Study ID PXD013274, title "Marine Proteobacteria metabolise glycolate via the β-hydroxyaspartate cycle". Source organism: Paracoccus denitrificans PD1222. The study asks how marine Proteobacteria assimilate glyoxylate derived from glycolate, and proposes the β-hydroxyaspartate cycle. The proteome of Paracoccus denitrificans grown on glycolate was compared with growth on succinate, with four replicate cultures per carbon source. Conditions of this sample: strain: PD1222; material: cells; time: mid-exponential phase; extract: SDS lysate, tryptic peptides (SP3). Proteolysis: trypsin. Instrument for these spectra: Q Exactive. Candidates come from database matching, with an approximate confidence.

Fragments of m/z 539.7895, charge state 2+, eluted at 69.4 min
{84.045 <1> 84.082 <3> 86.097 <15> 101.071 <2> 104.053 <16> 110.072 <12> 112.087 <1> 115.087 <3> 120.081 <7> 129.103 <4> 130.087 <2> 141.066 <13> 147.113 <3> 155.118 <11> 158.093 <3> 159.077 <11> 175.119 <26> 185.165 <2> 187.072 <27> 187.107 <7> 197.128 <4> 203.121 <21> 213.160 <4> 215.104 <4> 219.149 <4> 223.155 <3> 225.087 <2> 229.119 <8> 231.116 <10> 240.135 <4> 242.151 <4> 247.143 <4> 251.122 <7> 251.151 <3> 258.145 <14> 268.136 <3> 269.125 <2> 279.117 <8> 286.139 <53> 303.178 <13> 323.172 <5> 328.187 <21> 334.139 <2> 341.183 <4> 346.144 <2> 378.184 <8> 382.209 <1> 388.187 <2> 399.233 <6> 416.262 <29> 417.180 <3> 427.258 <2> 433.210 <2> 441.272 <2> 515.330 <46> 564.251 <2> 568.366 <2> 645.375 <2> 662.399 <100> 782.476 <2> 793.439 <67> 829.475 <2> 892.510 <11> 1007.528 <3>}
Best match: ADVMFVIQR - almost certain, 99%
Mods: none
Formula: C48H79N13O13S
Theoretical neutral mass: 1077.5641 Da
Cleavages seen: 8 of 8
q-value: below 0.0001
Protein match: Cobaltochelatase subunit CobS (Pden_2189, A1B437)
Position in protein: 144-152
Organism: Paracoccus denitrificans
Stretches of unproven order: none
Identified fragments: y5 662.40, y6 793.44, b3 286.14, y4 515.33, y3 416.26, b2 187.07, y1 175.12, internal-VM-CO 203.12, imm M 104.05, imm L/I 86.10, a3 258.15, y2 303.18, a2 159.08, y7 892.51, internal-VM 231.12, internal-MF 279.12, internal-VMF 378.18, internal-MF-CO 251.12, imm F 120.08, internal-DV-CO 187.11, y3-NH3 399.23, internal-DV 215.10, internal-FV 247.14, internal-FV-CO 219.15, internal-IQ 242.15, internal-VI 213.16, b4 417.18, y1-NH3 158.09, y8 1007.53, internal-DVM 346.14, internal-VI-CO 185.17, y5-NH3 645.38, b5 564.25, imm Q 101.07, imm R-NH3 112.09, imm Q-NH3 84.05